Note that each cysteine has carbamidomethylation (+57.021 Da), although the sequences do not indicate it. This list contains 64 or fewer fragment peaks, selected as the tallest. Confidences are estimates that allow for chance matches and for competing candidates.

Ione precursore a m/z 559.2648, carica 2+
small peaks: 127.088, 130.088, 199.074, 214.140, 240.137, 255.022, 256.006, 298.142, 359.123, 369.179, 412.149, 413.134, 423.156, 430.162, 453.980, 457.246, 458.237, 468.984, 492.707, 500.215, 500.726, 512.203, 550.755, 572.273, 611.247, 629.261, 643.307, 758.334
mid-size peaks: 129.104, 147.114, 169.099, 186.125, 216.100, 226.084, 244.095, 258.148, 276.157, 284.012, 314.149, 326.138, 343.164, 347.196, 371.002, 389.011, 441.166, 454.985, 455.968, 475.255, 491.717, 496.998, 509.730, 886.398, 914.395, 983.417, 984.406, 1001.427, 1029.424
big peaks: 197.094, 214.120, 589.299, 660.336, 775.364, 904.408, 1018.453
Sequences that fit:
1) VNEDANQAEK (99%)
PTMs: none | Chemical formula: C44H72N14O20 | Calculated monoisotopic mass: 1116.5047 Da | Bonds covered: 9 of 9 | Protein match: Glycosyltransferase 1 domain-containing protein 1 (GLT1D1, Q96MS3) | Residues: 87-96 | Species: Homo sapiens | Measured neutral mass: 1116.515 Da
Interpreted peaks:
147.11  y1
276.16  y2
347.20  y3
475.26  y4
589.30  y5
660.34  y6
775.36  y7
904.41  y8
1018.45  y9
509.73  y9^2
214.12  b2
343.16  b3
129.10  y1-H2O
130.09  y1-NH3
258.15  y2-H2O
457.25  y4-H2O
572.27  y5-NH3
643.31  y6-NH3
758.33  y7-NH3
886.40  y8-H2O
1001.43  y9-NH3
500.73  y9-H2O^2
197.09  b2-NH3
326.14  b3-NH3
441.17  b4-NH3
512.20  b5-NH3
186.13  a2
550.76  precursor-NH3^2
216.10  internal NE-CO
226.08  internal NE-H2O
244.10  internal NE
314.15  internal ANQ
359.12  internal NED
430.16  internal NEDA

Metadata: Sampled organism(s): Homo sapiens. MS2 fragmentation method: HCD.